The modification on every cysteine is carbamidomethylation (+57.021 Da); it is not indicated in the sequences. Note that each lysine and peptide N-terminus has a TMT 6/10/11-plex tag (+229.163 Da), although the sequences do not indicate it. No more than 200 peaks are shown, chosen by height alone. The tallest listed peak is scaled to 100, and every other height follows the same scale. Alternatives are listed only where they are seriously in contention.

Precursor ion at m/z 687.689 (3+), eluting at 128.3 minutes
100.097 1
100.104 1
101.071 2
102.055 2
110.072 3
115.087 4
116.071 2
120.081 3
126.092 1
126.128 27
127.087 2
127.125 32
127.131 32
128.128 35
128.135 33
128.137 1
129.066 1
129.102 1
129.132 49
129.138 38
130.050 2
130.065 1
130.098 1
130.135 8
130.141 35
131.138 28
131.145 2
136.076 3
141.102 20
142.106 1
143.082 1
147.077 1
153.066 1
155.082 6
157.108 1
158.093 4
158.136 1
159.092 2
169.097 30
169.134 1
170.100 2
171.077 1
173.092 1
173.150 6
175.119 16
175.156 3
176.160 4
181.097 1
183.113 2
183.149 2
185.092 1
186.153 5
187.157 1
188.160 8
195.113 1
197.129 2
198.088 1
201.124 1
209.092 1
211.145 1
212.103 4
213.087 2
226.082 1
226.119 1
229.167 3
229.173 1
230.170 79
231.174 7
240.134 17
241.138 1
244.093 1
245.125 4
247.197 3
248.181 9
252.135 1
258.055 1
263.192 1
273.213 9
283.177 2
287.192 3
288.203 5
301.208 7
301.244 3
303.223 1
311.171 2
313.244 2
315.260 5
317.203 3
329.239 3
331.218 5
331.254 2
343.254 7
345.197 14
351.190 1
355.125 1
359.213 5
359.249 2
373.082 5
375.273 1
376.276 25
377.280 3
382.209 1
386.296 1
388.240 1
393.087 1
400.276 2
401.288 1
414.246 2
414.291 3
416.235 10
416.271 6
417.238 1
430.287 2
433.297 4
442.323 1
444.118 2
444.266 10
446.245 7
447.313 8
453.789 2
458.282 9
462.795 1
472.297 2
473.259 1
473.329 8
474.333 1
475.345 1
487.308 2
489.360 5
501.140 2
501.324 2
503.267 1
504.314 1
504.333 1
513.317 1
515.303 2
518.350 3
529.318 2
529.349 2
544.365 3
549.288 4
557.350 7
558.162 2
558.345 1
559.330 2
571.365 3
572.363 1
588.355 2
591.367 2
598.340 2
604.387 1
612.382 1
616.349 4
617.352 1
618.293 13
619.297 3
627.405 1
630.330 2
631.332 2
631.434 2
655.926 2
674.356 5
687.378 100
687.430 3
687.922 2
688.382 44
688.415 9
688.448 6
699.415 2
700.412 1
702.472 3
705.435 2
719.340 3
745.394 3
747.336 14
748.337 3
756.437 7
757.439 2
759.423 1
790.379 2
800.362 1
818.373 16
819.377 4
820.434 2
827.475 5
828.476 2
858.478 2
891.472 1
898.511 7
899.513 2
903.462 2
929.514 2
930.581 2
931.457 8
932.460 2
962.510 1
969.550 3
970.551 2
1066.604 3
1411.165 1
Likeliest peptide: GESDEALPAAAGSM(ox)QLLR
Confidence in the match: 0.99
Molecular formula: C83[13C]4H146N23[15N]O31S; Matched intensity: 48%; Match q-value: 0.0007; Precursor neutral mass: 2060.045 Da
Ions assigned: {"175.119": "y1", "288.203": "y2", "401.288": "y3", "529.349": "y4", "382.209": "y6^2", "820.434": "y7", "891.472": "y8", "962.510": "y9", "287.192": "b1", "416.235": "b2", "503.267": "b3", "618.293": "b4", "747.336": "b5", "818.373": "b6", "931.457": "b7", "157.108": "y1-H2O", "158.093": "y1-NH3", "612.382": "y5-CH4SO", "699.415": "y6-CH4SO", "756.437": "y7-CH4SO", "827.475": "y8-CH4SO", "898.511": "y9-CH4SO", "969.550": "y10-CH4SO", "1066.604": "y11-CH4SO", "800.362": "b6-H2O", "388.240": "a2", "719.340": "a5", "790.379": "a6", "903.462": "a7", "101.071": "Imm-Q", "102.055": "Imm-E", "230.170": "intact tag", "126.128": "reporter ion", "127.125": "reporter ion", "127.131": "reporter ion", "128.128": "reporter ion", "128.135": "reporter ion", "128.137": "reporter ion", "129.132": "reporter ion", "129.138": "reporter ion", "130.135": "reporter ion", "130.141": "reporter ion", "131.138": "reporter ion", "131.145": "reporter ion", "231.174": "intact tag M+1", "417.238": "b2 M+1", "619.297": "b4 M+1", "700.412": "y6-CH4SO M+1", "748.337": "b5 M+1", "757.439": "y7-CH4SO M+1", "819.377": "b6 M+1", "828.476": "y8-CH4SO M+1", "899.513": "y9-CH4SO M+1", "932.460": "b7 M+1", "970.551": "y10-CH4SO M+1"}

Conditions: Sample organism: Emiliania huxleyi. The protein sample was treated with trypsin for digestion. Instrument: Q Exactive HF (fragmentation by HCD).